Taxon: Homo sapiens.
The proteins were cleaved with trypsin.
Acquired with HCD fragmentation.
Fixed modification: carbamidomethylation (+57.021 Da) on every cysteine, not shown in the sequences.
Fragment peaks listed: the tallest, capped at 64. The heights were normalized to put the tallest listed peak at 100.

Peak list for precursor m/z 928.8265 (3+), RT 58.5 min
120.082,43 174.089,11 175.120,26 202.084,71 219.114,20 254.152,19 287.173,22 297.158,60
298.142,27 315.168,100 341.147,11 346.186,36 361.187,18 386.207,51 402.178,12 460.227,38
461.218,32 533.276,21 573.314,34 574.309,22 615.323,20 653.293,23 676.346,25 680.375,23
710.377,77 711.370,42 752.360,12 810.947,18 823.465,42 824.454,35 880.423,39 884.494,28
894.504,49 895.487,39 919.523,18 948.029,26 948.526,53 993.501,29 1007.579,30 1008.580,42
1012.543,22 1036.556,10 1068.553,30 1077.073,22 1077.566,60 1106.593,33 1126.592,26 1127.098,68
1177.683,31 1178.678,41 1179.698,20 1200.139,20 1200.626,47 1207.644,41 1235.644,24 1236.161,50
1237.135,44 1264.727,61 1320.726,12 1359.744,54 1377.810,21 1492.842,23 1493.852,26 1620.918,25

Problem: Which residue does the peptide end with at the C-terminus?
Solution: Arginine (R)

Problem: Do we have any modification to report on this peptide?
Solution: None to report.

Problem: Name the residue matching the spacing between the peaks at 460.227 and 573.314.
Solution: The difference is 113.087, which corresponds to leucine or isoleucine (L/I), residue mass 113.084.

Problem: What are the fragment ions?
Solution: 175.12 y1 +R, 346.19 y3 +GN, 460.23 y4 +N, 573.31 y5 +L, 710.38 y6 +H, 823.47 y7 +L, 894.50 y8 +A, 1007.58 y9 +L, 1177.68 y11 +GL, 1264.73 y12 +S, 1377.81 y13 +L, 919.52 y17^2, 948.03 y18^2 +G, 1012.54 y19^2 +E, 1077.07 y20^2 +E, 1126.59 y21^2 +V, 1200.14 y22^2 +F, 1235.64 y23^2 +A, 202.08 b2 +NS, 315.17 b3 +I, 386.21 b4 +A, 533.28 b5 +F, 1106.59 b21^2, 1068.55 y20-NH3^2, 297.16 b3-H2O, 298.14 b3-NH3, 615.32 b6-NH3, 174.09 a2, 287.17 a3, 219.11 internal-AF, 461.22 internal-AFQN, 120.08 immonium F, 948.53 y18^2 13C, 1127.10 y21^2 13C, 1178.68 y11 13C

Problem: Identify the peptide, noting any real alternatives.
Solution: NSIAFVEEGAFQNLSGLLALHLNGNR 99%

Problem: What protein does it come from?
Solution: Nyctalopin (NYX, Q9GZU5), residues 283 to 308.